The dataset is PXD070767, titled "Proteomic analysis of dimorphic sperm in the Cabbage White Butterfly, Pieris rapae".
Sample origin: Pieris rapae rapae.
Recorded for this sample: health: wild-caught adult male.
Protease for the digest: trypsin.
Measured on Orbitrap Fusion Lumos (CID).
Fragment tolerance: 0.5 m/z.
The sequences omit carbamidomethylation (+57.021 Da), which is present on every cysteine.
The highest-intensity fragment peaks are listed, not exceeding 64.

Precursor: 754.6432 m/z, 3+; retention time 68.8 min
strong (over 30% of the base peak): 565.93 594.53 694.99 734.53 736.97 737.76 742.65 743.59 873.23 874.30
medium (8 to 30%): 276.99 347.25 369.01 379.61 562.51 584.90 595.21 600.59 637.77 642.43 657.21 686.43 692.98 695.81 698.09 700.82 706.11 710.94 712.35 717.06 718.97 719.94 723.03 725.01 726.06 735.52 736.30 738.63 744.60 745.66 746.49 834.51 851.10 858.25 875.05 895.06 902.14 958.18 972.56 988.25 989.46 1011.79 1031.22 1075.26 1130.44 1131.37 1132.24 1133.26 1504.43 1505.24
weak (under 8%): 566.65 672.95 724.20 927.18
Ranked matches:
* AM(ox)TDCFMDSGPCDPVSQSLK - highly likely
Monoisotopic mass: 2260.9109 Da
From protein: Chemosensory protein (A0A220K8M0)
Residues: 64-83
Neutral mass: 2260.908 Da
Annotation: 347.25 -> y3, 562.51 -> y5, 1130.44 -> y10, 565.93 -> y10^2+, 594.53 -> y11^2+, 637.77 -> y12^2+, 834.51 -> y15^2+, 595.21 -> b5, 988.25 -> b8, 1075.26 -> b9, 1132.24 -> b10, 566.65 -> b10^2+, 1504.43 -> b13, 851.10 -> b15^2+, 958.18 -> b17^2+, 686.43 -> y13-18^2+ or b12-18^2+, 694.99 -> b12^2+ or y13^2+, 873.23 -> b7 or y8, 1131.37 -> y10 isotope, 1133.26 -> b10 isotope